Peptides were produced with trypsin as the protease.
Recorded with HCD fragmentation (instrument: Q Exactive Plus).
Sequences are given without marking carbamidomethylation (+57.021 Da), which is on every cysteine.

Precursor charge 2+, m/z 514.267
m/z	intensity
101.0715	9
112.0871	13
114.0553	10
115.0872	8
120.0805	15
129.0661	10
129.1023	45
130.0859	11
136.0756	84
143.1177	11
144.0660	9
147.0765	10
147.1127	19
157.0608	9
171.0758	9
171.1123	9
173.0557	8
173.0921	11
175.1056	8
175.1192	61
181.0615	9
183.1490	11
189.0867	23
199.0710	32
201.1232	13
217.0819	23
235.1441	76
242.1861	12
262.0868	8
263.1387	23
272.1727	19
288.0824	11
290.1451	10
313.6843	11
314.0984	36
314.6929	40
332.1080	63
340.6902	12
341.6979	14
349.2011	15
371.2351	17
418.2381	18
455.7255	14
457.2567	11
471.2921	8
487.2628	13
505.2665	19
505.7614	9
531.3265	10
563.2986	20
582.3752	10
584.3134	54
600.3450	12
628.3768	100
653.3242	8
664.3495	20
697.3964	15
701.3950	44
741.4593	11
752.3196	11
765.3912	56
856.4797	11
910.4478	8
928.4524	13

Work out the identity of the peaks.
  175.1192 y1 +R
  563.2986 y5
  664.3495 y6 +T
  765.3912 y7 +T
  928.4524 y8 +Y
  263.1387 b2 +VY
  600.3450 y6-CH4SO
  701.3950 y7-CH4SO
  910.4478 y8-H2O
  455.7255 y8-H2O^2
  235.1441 a2
  505.2665 precursor-H2O^2
  112.0871 R-NH3 immonium
  136.0756 Y immonium

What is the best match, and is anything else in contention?
VYTTAM(+15.99)IGR
Conf.: very high